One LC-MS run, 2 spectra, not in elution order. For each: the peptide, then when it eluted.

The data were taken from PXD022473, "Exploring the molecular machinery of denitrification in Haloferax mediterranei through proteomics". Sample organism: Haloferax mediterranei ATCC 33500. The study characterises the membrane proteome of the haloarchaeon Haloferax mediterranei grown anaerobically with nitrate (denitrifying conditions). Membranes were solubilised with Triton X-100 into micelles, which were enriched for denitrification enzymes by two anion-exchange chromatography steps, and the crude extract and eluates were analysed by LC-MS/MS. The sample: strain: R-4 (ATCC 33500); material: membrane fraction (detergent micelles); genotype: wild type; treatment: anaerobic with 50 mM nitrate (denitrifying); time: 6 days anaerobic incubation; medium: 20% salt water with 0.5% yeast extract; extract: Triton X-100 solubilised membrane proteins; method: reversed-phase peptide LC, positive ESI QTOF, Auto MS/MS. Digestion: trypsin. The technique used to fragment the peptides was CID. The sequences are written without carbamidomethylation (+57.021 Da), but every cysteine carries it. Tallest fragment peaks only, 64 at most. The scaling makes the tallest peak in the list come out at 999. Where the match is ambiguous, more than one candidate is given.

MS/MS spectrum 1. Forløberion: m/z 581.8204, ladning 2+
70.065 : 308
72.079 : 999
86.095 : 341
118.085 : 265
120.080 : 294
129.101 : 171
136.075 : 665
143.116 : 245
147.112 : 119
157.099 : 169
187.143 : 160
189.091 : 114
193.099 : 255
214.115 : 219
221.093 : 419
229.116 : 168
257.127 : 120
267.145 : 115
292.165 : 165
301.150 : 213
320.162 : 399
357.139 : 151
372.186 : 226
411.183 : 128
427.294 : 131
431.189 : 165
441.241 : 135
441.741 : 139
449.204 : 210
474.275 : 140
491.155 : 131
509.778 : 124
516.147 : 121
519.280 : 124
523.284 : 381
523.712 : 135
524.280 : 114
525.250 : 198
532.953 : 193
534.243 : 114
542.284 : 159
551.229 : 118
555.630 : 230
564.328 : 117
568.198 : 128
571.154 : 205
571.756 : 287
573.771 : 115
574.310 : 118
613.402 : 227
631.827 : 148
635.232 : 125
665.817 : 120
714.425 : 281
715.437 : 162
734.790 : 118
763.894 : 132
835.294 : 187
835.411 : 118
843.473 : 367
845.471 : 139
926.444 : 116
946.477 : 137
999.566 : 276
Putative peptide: YGVEMRPLVV
Est. probability: 99%
Assigned peaks: {"y1": 118.085, "y4": 427.294, "y6": 714.425, "y7": 843.473, "y9": 999.566, "b2": 221.093, "b3": 320.162, "b4": 449.204, "b8": 946.477, "b9 2+": 523.284, "b4-H2O": 431.189, "a2": 193.099, "a3": 292.165, "internal GV-CO": 129.101, "internal GV": 157.099, "imm. P": 70.065, "imm. V": 72.079, "imm. L/I": 86.095, "imm. Y": 136.075}
RT: 72.3 min

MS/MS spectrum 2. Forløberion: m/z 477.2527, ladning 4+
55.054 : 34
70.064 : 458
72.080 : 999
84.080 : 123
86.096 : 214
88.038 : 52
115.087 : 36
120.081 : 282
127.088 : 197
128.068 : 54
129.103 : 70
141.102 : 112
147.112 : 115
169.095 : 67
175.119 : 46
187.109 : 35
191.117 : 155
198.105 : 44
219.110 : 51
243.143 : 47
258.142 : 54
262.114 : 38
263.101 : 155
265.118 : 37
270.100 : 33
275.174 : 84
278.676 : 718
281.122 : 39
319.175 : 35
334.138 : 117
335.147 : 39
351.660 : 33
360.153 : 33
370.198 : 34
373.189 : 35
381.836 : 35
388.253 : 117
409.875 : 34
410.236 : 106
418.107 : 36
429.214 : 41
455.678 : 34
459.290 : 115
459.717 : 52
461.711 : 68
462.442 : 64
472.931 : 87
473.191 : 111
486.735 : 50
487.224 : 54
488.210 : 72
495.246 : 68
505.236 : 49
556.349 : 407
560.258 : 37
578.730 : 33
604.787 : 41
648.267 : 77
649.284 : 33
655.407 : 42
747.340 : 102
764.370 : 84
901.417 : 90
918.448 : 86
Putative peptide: NDRDFVK[Carbamyl]AFDVPAIQK
Est. probability: 90%
Assigned peaks: {"y1": 147.112, "y2": 275.174, "y3": 388.253, "y4": 459.290, "y5": 556.349, "y5 2+": 278.676, "y6": 655.407, "b5": 648.267, "b6": 747.340, "b7": 918.448, "b7 2+": 459.717, "b8 2+": 495.246, "y1-H2O": 129.103, "y2-NH3": 258.142, "b7-NH3": 901.417, "b8-NH3 2+": 486.735, "b9-NH3 2+": 560.258, "internal AF-CO": 191.117, "internal AF": 219.110, "internal K[Carbamyl]A": 243.143, "internal DF": 263.101, "internal AFD": 334.138, "internal PAIQ": 410.236, "internal K[Carbamyl]AFD": 505.236, "imm. P": 70.064, "imm. V": 72.080, "imm. K-NH3": 84.080, "imm. L/I": 86.096, "imm. D": 88.038, "imm. F": 120.081}
RT: 75.0 min